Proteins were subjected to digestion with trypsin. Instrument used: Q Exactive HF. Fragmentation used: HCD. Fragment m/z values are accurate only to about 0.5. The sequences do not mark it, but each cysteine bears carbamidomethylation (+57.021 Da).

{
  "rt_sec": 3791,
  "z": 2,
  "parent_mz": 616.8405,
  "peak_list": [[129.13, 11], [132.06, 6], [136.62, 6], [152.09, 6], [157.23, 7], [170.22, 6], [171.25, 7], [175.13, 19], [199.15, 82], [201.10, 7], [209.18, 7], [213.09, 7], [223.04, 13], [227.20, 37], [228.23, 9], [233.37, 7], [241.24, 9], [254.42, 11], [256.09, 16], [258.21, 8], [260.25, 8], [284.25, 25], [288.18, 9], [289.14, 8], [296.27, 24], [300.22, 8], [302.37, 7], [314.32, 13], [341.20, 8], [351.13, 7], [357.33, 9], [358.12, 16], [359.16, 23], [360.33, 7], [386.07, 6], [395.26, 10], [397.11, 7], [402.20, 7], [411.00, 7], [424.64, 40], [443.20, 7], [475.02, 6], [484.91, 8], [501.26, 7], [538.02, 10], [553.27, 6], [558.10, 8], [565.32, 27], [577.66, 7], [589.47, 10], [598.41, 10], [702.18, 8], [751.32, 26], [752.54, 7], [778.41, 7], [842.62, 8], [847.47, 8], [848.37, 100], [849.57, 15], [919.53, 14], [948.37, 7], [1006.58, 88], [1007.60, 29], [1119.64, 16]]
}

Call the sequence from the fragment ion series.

Precursor record: m/z 616.8405 | charge 2+ | neutral mass 1231.666 Da.

Reading from the C-terminal end, the y series starts at water plus a proton (19.018):
y1 175.13: +156.11 = R
y2 289.14: +114.01 = N
y3 402.20: +113.06 = L/I
y4 565.32: +163.12 = Y
y5 751.32: +186.00 = W
y6 848.37: +97.05 = P
y7 919.53: +71.16 = A
y8 1006.58: +87.05 = S
y9 1119.64: +113.06 = L/I
Subtract the last y ion from the whole peptide (MH+): 113.03 = L/I

In the b series, reading runs from the N-terminus and begins at a proton (1.007):
b2 227.20: +226.19 = tentatively E + P, or L/I + L/I, order unknown
b3 314.32: +87.12 = S

The matched sequence, LLSAPWYLNR, has a theoretical mass of 1231.671 Da. Note that the steps do not separate L from I.

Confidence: 99%
Peak labels: y1-H2O 157.23, y1 175.13, a2 199.15, b2-H2O 209.18, b2 227.20, y2 289.14, b3-H2O 296.27, b3 314.32, a4 357.33, y3 402.20, y6(2+) 424.64, y4 565.32, y5 751.32, y6 848.37, y6 iso1 849.57, y7 919.53, y8 1006.58, y8 iso1 1007.60, y9 1119.64